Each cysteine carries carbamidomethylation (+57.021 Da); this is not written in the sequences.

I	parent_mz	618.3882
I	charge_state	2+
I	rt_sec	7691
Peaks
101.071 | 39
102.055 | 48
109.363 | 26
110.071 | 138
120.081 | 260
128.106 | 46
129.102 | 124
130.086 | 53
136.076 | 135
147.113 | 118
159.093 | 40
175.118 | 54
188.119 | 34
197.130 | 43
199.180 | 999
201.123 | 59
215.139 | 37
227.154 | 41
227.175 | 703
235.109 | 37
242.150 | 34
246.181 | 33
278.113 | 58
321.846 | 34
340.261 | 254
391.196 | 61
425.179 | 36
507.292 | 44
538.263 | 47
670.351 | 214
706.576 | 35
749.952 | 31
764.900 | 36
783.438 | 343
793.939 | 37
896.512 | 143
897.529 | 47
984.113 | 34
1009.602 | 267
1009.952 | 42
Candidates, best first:
1. LLLILYNFVK - confident, 99%
Modifications: none | Intensity explained: 77% | Precursor neutral mass: 1234.762 Da | Order taken from the database: N7-F8
Interpreted peaks: [(199.18, "a2"), (227.18, "b2"), (783.44, "y6"), (1009.60, "y8"), (120.08, "imm. F"), (340.26, "b3"), (670.35, "y5"), (136.08, "imm. Y"), (129.10, "y1-H2O"), (147.11, "y1"), (391.20, "internal-LYN"), (278.11, "internal-YN"), (130.09, "y1-NH3"), (538.26, "internal-LYNF"), (507.29, "y4"), (425.18, "internal-YNF"), (246.18, "y2")]

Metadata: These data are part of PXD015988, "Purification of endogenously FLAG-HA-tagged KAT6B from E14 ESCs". Organism(s): Mus musculus. Sample details: strain: E14 embryonic stem cells; material: nuclear extract; genotype: endogenous N-terminal FLAG-HA-tagged Kat6b; treatment: FLAG affinity purification, bait KAT6B; extract: anti-FLAG pull-down eluate, in-gel trypsin digest. Enzyme: trypsin. These are HCD spectra acquired on Orbitrap Fusion Lumos.